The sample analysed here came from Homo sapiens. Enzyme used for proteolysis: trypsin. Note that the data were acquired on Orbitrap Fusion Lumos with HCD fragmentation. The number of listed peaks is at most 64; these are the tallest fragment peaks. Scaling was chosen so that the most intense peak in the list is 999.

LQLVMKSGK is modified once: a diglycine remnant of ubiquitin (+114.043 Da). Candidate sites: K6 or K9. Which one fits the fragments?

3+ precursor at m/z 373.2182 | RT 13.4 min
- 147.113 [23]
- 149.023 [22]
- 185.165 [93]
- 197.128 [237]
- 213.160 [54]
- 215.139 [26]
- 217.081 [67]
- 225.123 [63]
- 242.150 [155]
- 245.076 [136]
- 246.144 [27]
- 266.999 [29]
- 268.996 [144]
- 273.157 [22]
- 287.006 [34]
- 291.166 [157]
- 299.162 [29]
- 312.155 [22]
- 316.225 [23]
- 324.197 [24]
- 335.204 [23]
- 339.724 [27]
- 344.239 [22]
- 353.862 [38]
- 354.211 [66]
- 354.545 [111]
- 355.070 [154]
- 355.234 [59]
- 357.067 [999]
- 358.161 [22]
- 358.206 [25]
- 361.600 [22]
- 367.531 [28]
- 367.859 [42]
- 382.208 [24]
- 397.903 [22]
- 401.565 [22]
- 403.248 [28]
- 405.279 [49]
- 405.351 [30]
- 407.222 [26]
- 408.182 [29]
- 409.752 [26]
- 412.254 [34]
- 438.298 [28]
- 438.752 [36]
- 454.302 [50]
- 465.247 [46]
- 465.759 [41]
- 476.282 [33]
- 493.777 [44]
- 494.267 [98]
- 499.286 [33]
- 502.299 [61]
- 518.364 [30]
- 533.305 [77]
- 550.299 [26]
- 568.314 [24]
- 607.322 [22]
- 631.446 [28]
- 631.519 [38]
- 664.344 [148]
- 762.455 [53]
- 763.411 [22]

The modified site is K6, giving LQLVMK(+114.04)SGK. There is a fit between y1 at 147.113 and y3 at 291.166 and K6, and none between y1 at 147.113 and y3 at 291.166 and K9.

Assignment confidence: firm, 99%
Fragment matches: y1 = 147.113 | b2-NH3 = 225.123 | b2 = 242.150 | y3-H2O = 273.157 | y3 = 291.166 | b3 = 355.234 | y6(2+) = 382.208 | y7(2+) = 438.752 | b4 = 454.302 | y8-H2O(2+) = 493.777 | y8-NH3(2+) = 494.267 | y4 = 533.305 | b5-NH3 = 568.314 | y5 = 664.344 | y6 = 763.411